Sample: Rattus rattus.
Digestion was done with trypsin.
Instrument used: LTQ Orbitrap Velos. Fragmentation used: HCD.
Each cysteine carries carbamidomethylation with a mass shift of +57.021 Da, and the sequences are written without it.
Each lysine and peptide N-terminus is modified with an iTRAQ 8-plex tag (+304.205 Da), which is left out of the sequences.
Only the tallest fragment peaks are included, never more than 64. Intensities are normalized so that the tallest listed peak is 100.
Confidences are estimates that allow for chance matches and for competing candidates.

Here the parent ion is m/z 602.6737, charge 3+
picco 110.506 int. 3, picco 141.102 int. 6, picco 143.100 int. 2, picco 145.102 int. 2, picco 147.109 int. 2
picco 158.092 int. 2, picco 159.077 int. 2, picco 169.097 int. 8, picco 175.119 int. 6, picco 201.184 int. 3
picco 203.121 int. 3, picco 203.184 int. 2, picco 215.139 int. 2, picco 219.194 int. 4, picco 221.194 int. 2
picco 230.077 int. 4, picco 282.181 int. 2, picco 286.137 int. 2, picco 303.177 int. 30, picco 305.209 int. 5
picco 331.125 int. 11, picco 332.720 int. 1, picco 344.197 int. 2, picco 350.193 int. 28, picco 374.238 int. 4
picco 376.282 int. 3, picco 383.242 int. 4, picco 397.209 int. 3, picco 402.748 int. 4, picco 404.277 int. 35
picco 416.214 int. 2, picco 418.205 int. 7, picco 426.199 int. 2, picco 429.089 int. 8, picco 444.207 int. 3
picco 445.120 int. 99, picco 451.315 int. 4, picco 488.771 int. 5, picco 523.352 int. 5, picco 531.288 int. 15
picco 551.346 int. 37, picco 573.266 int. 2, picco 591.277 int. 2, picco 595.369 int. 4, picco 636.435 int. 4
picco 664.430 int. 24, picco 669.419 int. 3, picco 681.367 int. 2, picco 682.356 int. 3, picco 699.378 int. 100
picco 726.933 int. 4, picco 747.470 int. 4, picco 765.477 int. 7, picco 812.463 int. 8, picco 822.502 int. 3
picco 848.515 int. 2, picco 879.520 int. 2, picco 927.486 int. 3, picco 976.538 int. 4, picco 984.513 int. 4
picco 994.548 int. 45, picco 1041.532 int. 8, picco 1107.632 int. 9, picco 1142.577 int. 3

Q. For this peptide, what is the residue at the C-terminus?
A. Arginine, i.e. R.

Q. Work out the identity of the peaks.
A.
ion	m/z
y1 +R	175.12
y3 +GA	303.18
y4 +D	418.21
y5 +L	531.29
y7 +PA	699.38
y7^2+	350.19
y8 +L	812.46
y9 +D	927.49
y10 +G	984.51
y11 +G	1041.53
y12 +T	1142.58
b1 +V	404.28
b2 +F	551.35
b3 +L	664.43
b4 +T	765.48
b5 +G	822.50
b6 +G	879.52
b7 +D	994.55
b8 +L	1107.63
y1-NH3	158.09
y7-H2O	681.37
y7-NH3	682.36
b4-H2O	747.47
b7-H2O	976.54
a1	376.28
a2	523.35
a3	636.44
internal PA-CO	141.10
internal TG	159.08
internal PA	169.10
internal LT	215.14
internal GGD	230.08
internal LPA	282.18
internal GDL	286.14
internal TGGD	331.13
internal DLPA	397.21
cleaved tag	305.21

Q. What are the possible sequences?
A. VFLTGGDLPALDGAR, 99%

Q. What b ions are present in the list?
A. b1, b2, b3, b4, b5, b6, b7 and b8.

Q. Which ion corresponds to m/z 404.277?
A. m/z: 404.277 | Ion: b1 | Description: the first residue (V), charge 1+

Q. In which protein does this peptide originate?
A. Gamma-aminobutyric acid type B receptor subunit 1 (Gabbr1, Q9Z0U4, Rattus norvegicus), residues 111 to 125; the same sequence is also encoded elsewhere (other genes: 1).

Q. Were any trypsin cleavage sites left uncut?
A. Missed sites: 0.